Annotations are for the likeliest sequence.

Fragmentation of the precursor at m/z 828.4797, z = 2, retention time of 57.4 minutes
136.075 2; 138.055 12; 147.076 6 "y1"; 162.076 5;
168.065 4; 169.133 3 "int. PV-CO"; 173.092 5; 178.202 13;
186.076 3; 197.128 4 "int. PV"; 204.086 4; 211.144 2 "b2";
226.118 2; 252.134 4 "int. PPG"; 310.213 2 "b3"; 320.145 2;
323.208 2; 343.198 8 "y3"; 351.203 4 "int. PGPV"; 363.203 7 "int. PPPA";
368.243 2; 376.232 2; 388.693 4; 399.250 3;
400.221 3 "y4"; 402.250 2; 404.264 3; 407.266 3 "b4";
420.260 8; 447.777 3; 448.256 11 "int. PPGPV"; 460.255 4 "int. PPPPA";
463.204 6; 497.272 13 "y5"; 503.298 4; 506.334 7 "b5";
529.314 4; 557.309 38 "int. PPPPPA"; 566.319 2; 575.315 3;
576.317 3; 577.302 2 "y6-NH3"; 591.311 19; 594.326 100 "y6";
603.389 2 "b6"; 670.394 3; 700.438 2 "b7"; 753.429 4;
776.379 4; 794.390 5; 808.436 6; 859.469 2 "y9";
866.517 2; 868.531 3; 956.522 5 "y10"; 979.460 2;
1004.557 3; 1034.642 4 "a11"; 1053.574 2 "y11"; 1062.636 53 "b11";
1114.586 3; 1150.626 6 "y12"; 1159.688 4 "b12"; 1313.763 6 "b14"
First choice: LPVPVPPPPPAPPGPVQ
Match probability: 0.99
Mods: none; Chemical formula: C81H126N18O19; Share of listed intensity explained: 66%; Bonds covered: 12 of 16; Residues whose order the peaks leave open: L1-P2, P9-A11, P15-V16

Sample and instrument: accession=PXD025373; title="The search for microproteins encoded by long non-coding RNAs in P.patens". Taxonomy: Physcomitrium patens. Sample details: material: gametophore; extract: endogenous peptides. Sample preparation did not include digestion with a protease. The mass spectrometer used was Q Exactive HF, with HCD as the fragmentation method.